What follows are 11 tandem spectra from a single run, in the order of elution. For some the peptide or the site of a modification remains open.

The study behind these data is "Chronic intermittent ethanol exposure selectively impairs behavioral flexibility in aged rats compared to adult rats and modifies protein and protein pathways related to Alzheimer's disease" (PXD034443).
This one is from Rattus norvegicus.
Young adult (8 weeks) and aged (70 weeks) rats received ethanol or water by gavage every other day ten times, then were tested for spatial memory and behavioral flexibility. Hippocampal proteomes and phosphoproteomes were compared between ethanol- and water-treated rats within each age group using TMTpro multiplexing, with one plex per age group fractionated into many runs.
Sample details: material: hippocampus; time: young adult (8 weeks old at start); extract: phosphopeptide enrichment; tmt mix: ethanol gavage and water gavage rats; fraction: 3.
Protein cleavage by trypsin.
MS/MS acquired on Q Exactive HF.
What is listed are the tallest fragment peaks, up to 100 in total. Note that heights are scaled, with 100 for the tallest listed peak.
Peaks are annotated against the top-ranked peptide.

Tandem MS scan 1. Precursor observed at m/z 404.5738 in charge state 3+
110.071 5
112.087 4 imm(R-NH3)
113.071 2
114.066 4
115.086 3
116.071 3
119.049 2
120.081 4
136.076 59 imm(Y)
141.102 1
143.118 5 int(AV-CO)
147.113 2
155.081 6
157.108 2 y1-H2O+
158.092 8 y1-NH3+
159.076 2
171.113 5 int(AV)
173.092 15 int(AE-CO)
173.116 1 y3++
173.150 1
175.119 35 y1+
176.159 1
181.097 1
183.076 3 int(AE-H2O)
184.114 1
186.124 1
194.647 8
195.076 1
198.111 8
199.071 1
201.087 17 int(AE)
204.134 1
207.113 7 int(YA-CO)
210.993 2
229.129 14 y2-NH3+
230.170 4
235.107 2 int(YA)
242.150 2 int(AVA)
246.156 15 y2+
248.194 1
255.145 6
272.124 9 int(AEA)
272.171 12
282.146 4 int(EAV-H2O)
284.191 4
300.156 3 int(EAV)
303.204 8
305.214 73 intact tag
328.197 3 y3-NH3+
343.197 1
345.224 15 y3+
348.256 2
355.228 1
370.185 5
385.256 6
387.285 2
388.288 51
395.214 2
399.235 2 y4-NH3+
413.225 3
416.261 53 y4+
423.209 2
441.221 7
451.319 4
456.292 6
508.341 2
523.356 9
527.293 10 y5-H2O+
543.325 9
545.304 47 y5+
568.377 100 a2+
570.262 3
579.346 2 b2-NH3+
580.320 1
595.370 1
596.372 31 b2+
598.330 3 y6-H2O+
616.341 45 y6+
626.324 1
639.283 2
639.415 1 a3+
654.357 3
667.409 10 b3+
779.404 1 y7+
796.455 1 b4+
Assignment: K[+304.2071]YAEAVAR
How sure: 90%
Also possible: [+304.2071]-KYAEAVAR (5%)
Monoisotopic mass: 1210.6995 Da; Cleavages seen: 7 of 7

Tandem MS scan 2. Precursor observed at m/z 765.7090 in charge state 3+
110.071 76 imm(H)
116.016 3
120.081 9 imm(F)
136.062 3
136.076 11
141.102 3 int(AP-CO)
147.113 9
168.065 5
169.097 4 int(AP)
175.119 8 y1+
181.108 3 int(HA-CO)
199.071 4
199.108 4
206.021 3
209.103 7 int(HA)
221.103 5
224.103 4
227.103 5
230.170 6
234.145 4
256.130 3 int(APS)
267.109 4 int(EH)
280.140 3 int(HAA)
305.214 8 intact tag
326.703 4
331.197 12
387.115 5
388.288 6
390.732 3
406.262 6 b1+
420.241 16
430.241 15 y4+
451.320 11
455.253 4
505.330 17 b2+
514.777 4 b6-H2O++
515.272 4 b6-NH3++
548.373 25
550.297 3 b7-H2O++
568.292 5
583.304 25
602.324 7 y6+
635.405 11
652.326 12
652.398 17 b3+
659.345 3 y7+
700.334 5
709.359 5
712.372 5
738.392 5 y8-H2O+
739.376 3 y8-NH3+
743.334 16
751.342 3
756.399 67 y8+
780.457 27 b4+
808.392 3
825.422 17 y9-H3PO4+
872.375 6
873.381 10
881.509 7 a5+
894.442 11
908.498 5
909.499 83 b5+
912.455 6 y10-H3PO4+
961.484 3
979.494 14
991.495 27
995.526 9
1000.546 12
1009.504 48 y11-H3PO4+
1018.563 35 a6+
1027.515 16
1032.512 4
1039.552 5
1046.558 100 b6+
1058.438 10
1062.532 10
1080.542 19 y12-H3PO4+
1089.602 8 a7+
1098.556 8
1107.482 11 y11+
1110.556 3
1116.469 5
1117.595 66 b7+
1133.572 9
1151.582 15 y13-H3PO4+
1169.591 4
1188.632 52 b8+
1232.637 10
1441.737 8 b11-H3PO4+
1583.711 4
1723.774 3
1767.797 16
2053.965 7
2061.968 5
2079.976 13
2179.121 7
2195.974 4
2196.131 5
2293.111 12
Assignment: [+304.2071]-TVFQEHAAPSS[+79.9663]PGTAPASR
How sure: 98%
Also possible: none
Monoisotopic mass: 2294.1017 Da; Cleavages seen: 13 of 18

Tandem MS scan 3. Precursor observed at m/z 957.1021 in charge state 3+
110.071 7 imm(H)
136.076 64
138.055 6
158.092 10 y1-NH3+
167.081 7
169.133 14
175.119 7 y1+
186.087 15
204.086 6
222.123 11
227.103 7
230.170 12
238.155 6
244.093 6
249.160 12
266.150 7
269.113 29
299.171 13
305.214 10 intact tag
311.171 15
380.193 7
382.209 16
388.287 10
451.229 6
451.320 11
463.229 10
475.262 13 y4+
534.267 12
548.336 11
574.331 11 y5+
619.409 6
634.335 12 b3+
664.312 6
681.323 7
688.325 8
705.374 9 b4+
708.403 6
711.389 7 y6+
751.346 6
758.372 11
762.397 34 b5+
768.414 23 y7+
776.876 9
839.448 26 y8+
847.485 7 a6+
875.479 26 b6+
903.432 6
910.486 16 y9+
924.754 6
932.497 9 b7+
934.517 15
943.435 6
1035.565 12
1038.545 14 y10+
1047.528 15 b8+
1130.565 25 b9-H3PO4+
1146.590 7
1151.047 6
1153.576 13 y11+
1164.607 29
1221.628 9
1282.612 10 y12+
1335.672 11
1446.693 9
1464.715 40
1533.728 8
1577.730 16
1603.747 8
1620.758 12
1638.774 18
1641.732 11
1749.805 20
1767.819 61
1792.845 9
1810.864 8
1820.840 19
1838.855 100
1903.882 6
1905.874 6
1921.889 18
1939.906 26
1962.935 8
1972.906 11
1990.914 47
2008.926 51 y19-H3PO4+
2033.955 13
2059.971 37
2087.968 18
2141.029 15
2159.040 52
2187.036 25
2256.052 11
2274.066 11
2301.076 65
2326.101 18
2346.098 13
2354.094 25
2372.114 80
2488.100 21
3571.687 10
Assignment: [+304.2071]-AEEAGIGDT[+79.9663]PNM[+15.9949]EDQAAGHVTQAR isolated at M+1
How sure: 90%
Also possible: [+304.2071]-AEEAGIGDT[+79.9663]PN[+0.9840]M[+15.9949]EDQAAGHVTQAR (5%)
Monoisotopic mass: 2867.2718 Da; Cleavages seen: 16 of 23

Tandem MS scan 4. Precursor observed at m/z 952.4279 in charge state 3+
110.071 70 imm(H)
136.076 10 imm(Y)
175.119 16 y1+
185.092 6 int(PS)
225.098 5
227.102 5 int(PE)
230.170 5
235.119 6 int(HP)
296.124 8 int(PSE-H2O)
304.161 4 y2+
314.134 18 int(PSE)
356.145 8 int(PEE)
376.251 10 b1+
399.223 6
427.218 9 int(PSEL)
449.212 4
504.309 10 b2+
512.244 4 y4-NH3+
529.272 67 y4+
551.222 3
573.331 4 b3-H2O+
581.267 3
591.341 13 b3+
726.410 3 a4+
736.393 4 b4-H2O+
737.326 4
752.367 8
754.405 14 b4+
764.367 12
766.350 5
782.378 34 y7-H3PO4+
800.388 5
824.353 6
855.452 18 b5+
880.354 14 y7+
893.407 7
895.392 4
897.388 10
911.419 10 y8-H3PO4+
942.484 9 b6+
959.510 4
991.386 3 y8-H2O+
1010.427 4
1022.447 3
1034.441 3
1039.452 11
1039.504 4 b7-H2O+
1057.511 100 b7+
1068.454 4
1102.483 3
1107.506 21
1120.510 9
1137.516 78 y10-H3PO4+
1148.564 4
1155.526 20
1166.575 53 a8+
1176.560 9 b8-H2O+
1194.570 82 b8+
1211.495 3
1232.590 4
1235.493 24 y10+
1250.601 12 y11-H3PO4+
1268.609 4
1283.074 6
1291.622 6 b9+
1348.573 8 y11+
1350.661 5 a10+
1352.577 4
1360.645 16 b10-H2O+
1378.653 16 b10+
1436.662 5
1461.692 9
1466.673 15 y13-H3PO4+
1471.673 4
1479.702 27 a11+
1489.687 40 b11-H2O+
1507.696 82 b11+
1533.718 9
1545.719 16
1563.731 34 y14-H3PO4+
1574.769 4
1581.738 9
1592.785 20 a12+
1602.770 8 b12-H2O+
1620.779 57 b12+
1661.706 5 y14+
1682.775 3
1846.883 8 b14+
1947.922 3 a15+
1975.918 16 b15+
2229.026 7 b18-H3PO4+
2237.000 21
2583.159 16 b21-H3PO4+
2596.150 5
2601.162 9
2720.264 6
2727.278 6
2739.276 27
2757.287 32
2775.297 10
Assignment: [+304.2071]-AQSYTSDHPSELPEEPSS[+79.9663]PQER
How sure: 90%
Also possible: [+304.2071]-AQSYTSDHPSELPEEPS[+79.9663]SPQER (10%)
Monoisotopic mass: 2854.2619 Da; Cleavages seen: 17 of 21

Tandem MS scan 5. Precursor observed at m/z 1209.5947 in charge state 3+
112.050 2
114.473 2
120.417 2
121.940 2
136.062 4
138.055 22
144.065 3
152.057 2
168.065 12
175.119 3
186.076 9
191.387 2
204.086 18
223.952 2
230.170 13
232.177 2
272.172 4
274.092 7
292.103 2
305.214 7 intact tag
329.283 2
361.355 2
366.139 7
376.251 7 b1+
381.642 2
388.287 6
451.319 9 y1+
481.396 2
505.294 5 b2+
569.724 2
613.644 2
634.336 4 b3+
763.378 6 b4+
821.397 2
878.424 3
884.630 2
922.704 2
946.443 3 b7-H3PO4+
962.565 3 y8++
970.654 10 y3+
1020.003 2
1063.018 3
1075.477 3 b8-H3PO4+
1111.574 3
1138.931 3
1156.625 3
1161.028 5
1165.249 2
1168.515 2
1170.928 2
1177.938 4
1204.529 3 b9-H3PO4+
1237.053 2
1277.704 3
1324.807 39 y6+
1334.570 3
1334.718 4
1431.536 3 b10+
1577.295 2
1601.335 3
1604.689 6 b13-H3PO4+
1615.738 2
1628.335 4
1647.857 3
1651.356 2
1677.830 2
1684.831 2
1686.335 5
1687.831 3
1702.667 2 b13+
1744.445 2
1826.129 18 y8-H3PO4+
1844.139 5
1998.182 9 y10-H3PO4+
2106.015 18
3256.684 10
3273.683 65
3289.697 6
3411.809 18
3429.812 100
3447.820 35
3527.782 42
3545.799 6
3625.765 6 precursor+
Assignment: [+304.2071]-AEEEGGS[+79.9663]EEEVGDK[+304.2071]S[+79.9663]PQESK[+304.2071]K[+304.2071] isolated at M+1
How sure: 99%
Also possible: none
Monoisotopic mass: 3624.7591 Da; Cleavages seen: 9 of 20

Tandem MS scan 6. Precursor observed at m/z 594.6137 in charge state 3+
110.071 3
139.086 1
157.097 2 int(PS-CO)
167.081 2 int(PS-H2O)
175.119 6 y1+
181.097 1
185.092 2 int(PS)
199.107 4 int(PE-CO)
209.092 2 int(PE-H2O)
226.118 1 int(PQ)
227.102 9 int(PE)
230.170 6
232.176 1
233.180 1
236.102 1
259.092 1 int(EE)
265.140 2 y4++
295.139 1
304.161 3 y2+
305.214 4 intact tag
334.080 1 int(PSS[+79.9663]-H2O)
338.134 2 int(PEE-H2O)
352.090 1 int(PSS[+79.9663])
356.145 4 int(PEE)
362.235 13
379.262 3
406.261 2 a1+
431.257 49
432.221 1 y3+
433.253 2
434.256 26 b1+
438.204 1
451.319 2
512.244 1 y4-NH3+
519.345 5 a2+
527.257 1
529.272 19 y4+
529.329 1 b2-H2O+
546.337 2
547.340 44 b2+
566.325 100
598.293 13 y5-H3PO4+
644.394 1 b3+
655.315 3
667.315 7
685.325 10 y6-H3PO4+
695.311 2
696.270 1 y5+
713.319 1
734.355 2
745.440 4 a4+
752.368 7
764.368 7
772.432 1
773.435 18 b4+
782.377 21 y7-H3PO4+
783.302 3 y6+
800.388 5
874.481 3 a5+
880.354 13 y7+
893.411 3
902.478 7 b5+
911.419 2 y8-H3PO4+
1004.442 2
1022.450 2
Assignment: [+304.2071]-ELPEEPSS[+79.9663]PQER
How sure: 99%
Also possible: none
Monoisotopic mass: 1780.8205 Da; Cleavages seen: 11 of 11

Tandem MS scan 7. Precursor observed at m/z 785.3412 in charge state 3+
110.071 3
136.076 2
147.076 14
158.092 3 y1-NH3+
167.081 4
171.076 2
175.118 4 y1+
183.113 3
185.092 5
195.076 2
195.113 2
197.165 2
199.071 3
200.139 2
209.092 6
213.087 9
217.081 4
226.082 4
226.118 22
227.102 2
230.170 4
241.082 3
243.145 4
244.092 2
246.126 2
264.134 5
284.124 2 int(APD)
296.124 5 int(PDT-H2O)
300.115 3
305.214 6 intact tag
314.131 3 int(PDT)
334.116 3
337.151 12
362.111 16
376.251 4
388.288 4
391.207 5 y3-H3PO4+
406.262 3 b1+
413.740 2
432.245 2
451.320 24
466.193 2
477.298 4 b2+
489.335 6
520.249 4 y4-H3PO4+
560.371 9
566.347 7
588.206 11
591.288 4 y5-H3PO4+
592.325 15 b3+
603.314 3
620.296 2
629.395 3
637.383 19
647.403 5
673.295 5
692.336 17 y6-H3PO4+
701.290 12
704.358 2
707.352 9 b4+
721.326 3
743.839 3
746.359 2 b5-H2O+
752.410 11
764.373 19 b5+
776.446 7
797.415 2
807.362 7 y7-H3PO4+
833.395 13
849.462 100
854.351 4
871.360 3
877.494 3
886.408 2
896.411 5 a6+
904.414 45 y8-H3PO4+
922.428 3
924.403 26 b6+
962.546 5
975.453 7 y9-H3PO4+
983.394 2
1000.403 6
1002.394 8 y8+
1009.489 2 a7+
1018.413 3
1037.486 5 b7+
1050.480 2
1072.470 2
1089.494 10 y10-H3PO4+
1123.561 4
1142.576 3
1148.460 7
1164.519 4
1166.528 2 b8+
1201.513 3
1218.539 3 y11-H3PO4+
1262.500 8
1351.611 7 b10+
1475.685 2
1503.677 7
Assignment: [+304.2071]-TADDGC[+57.0215]LENAPDTAEFS[+79.9663]R isolated at M+1
How sure: 98%
Also possible: none
Monoisotopic mass: 2351.9902 Da; Cleavages seen: 10 of 17

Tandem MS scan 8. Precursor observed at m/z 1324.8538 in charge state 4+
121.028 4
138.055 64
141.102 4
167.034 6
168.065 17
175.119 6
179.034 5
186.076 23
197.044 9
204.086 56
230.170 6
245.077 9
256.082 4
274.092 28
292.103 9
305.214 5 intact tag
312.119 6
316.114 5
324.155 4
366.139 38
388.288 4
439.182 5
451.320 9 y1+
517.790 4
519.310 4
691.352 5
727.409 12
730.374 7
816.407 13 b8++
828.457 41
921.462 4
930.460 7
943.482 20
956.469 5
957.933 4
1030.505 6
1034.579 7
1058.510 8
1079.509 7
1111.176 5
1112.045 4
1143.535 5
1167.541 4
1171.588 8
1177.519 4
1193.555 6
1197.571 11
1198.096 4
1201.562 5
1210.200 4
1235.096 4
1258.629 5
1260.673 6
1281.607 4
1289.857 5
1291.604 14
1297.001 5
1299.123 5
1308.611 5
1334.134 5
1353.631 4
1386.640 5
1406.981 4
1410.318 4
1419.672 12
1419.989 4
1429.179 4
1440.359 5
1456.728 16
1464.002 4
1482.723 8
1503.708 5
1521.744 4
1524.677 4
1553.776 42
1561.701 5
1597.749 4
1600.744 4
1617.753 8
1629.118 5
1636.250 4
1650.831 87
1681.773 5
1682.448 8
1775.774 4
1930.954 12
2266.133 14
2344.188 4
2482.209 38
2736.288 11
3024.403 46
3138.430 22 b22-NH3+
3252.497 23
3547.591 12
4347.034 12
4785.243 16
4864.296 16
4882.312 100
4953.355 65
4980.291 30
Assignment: [+304.2071]-EDETEK[+304.2071]MC[+57.0215]NSDNSSTAMLTEC[+57.0215]IQQQAEMEN[+0.9840]GMVPMDTK[+304.2071]
How sure: 25%
Also possible: [+304.2071]-HQPC[+57.0215]SSGRC[+57.0215]QDRQDELHLDLPSDEEVINSSDEDDVSSESSK[+304.2071] isolated at M+1 (15%); [+304.2071]-EDETEK[+304.2071]MC[+57.0215]N[+0.9840]SDNSSTAMLTEC[+57.0215]IQQQAEMENGMVPMDTK[+304.2071] (5%); [+304.2071]-EDETEK[+304.2071]MC[+57.0215]NSDNSSTAMLTEC[+57.0215]IQQQAEMENGMVPMDTK[+304.2071] isolated at M+1 (5%); something unlisted (50%)

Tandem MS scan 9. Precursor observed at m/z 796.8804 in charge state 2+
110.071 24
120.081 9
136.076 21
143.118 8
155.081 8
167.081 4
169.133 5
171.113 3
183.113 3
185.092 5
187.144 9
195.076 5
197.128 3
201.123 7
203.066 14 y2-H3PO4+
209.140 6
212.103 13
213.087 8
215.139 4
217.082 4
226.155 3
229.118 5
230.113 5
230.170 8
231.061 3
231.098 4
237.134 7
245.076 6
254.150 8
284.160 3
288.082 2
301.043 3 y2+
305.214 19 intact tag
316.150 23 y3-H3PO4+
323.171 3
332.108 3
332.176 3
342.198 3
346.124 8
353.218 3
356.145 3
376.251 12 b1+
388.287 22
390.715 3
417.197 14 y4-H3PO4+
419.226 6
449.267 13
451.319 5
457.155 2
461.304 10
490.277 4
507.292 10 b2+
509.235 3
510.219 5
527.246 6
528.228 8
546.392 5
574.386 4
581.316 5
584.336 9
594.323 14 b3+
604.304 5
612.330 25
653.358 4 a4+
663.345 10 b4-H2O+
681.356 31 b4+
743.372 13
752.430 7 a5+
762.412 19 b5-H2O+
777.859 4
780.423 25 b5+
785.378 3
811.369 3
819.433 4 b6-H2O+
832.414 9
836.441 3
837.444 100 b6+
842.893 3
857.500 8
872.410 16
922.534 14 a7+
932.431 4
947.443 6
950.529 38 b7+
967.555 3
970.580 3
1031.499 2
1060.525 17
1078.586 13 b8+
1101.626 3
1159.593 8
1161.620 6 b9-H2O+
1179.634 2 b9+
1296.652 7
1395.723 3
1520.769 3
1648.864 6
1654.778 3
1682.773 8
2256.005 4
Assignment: [+304.2071]-AMSSVGIQTIS[+79.9663]D
How sure: 99%
Also possible: none
Monoisotopic mass: 1591.7489 Da; Cleavages seen: 10 of 11

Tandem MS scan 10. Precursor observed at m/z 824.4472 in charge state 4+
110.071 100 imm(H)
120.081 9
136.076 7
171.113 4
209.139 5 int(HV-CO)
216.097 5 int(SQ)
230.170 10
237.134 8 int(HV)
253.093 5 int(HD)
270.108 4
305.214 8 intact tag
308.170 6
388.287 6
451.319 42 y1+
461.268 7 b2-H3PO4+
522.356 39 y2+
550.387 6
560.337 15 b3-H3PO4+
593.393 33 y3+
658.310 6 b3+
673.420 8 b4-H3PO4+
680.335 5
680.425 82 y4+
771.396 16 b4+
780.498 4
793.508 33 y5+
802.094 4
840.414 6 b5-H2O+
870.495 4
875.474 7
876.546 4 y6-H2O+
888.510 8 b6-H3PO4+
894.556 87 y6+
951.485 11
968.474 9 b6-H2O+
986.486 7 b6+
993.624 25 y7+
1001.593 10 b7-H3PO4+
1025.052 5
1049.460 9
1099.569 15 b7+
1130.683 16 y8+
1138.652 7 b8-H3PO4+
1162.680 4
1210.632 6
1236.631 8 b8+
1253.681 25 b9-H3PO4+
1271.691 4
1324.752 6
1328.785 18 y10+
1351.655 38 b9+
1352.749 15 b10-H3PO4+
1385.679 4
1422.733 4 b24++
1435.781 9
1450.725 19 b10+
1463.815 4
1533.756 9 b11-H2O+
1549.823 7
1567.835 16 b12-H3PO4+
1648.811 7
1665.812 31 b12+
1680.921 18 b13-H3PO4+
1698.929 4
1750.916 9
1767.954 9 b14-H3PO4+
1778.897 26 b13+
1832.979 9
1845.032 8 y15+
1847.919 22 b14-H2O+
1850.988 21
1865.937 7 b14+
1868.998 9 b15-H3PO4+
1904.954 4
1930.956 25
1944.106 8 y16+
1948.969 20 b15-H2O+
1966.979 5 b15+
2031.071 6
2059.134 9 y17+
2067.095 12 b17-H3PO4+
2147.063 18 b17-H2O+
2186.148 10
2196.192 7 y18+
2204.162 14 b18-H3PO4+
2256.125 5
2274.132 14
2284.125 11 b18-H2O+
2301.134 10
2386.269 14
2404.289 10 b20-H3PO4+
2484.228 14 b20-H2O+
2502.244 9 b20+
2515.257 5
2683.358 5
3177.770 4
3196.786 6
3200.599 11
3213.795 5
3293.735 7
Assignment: [+304.2071]-SS[+79.9663]VLSQLHDVTNLSTPTHVTLSAAK[+304.2071]
How sure: 50%
Also possible: [+304.2071]-S[+79.9663]SVLSQLHDVTNLSTPTHVTLSAAK[+304.2071] (45%)

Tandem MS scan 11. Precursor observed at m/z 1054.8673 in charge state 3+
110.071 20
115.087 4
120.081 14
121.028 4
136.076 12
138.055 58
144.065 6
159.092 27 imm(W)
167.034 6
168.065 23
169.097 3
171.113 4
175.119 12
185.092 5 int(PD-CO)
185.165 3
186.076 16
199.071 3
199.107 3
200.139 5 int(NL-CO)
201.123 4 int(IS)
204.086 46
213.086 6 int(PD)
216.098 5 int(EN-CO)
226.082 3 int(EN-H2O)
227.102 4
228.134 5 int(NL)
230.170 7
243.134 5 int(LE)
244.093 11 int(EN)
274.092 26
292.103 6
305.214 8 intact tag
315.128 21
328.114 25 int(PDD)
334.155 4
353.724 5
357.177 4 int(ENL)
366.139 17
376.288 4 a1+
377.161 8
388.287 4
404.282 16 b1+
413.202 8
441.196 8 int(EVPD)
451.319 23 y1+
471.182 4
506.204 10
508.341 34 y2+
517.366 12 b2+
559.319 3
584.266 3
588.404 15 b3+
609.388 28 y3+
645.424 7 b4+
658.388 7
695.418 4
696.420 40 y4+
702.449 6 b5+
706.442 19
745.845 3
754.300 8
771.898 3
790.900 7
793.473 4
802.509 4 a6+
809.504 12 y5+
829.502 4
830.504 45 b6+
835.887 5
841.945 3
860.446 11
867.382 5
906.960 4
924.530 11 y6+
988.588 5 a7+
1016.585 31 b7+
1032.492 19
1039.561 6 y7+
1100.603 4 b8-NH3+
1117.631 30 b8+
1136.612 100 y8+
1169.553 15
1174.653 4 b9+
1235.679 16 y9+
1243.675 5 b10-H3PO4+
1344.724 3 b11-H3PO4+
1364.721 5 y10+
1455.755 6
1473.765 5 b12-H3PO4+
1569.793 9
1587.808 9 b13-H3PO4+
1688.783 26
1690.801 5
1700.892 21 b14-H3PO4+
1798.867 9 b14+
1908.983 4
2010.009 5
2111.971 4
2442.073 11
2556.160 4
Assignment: [+304.2071]-VLAGGQWTGS[+79.9663]TENLEVPDDISTGK[+304.2071]
How sure: 85%
Also possible: [+304.2071]-VLAGGQWTGST[+79.9663]ENLEVPDDISTGK[+304.2071] (15%)
Monoisotopic mass: 3161.5779 Da; Cleavages seen: 19 of 23